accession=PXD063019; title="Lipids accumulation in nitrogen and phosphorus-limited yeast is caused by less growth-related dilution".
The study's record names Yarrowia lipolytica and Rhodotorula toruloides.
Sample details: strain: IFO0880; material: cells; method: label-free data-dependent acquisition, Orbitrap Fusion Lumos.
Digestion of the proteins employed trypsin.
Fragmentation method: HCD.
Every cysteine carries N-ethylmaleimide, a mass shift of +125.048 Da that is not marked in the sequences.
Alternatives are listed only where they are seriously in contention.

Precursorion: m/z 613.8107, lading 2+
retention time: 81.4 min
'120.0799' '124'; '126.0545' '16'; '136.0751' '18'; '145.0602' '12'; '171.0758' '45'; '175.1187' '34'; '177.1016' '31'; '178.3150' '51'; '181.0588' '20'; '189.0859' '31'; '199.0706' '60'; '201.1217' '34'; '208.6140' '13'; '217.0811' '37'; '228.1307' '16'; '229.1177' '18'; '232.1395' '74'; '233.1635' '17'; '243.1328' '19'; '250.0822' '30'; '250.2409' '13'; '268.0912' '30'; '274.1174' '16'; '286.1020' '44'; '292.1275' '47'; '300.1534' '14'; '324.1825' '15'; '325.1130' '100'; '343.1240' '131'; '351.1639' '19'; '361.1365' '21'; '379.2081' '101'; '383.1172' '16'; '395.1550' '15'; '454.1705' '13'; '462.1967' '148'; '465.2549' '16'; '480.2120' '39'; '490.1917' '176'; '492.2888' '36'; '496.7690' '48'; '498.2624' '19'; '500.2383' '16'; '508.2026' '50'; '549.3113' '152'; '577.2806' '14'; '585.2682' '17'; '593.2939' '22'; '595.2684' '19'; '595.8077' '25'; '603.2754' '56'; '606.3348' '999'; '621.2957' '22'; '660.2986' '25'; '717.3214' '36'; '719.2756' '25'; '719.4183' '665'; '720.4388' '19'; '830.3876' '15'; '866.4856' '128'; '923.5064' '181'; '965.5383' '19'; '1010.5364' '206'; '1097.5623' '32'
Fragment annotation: imm. F 120.0799, internal SG 145.0602, y(1) 175.1187, a(2) 189.0859, b(2)-H2O 199.0706, b(2) 217.0811, y(2) 232.1395, internal SGF-H2O 274.1174, b(3)-H2O 286.1020, internal SGF 292.1275, b(4)-H2O 343.1240, b(4) 361.1365, y(3) 379.2081, b(5)-H2O 490.1917, y(4) 492.2888, y(10)-H2O^2 496.7690, b(5) 508.2026, y(5) 549.3113, b(6)-H2O 603.2754, y(6) 606.3348, b(7)-H2O 660.2986, b(8)-H2O 717.3214, y(7) 719.4183, y(8) 866.4856, y(9) 923.5064, y(10) 1010.5364, y(11) 1097.5623
Best candidate: ESSGFLGGLFGR
Confidence: 0.99
Modifications: none
Theoretical neutral mass: 1225.6091 Da
Error: -1.9 ppm
Share of listed intensity explained: 78%
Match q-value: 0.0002